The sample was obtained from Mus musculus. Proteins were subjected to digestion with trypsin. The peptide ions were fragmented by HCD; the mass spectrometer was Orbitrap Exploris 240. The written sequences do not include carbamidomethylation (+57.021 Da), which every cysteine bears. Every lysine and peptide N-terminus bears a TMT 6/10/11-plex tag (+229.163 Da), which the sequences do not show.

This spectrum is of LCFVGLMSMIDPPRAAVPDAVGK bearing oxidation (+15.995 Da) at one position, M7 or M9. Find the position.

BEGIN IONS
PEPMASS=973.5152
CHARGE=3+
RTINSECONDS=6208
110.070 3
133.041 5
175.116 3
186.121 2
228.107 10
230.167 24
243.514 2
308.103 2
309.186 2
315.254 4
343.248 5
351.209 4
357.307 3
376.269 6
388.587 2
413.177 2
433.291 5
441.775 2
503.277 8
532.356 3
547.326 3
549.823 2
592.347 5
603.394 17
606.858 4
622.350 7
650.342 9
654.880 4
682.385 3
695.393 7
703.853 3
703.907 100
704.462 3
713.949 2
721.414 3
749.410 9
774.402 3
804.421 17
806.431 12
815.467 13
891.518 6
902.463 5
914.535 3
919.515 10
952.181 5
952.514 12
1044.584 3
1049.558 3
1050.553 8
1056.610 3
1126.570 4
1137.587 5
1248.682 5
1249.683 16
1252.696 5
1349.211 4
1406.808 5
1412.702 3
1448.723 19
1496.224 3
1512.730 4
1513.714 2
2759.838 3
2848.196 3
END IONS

M9 is the modified position, so the peptide reads LCFVGLMSM[Oxidation]IDPPRAAVPDAVGK. Putting the modification on M9 matches b7 at 1050.553 and b8 at 1137.587; putting it on M7 does not.

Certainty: firm
Ions assigned:
* 133.041 = imm. C(cam)
* 230.167 = intact tag
* 308.103 = internal CF
* 315.254 = a1
* 343.248 = b1
* 351.209 = internal PPR
* 376.269 = y1
* 433.291 = y2
* 503.277 = b2
* 532.356 = y3
* 592.347 = internal PPRAAV
* 603.394 = y4
* 606.858 = y10^2
* 622.350 = a3
* 650.342 = b3
* 695.393 = y12-NH3^2
* 703.907 = y12^2
* 721.414 = a4
* 749.410 = b4
* 806.431 = b5
* 815.467 = y6
* 891.518 = a6
* 914.535 = y7
* 919.515 = b6
* 952.181 = prec-CH4SO^3
* 952.514 = prec-CH4SO^3 iso1
* 1050.553 = b7
* 1056.610 = y9
* 1137.587 = b8
* 1406.808 = y12
* 1448.723 = b11-CH4SO
* 1512.730 = b11